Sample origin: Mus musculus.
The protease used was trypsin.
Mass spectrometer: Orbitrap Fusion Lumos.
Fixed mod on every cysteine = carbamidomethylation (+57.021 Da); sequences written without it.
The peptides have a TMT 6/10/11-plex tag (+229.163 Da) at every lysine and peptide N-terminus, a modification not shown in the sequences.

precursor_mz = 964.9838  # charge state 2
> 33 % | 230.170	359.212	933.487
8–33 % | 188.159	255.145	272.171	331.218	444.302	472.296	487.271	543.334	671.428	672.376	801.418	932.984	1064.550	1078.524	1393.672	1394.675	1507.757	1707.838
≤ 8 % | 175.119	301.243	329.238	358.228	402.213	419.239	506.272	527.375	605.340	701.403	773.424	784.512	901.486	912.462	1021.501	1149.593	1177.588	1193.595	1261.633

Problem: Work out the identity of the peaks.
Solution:
mz,ion
175.12,y1
272.17,y2
419.24,y3
506.27,y4
605.34,y5
359.21,b1
472.30,b2
543.33,b3
672.38,b4
801.42,b5
1021.50,b7
1078.52,b8
1177.59,b9
255.15,y2-NH3
402.21,y3-NH3
901.49,y9-CH4SO
1064.55,y10-CH4SO
1193.60,y11-CH4SO
1393.67,y13-CH4SO
331.22,a1
444.30,a2
773.42,a5
1149.59,a9
932.98,precursor-CH4SO^2
230.17,tag ion

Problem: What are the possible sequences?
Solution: EIAEEYGGVM(ox)VSFPR
Match confidence: 0.99
Close rivals: nothing close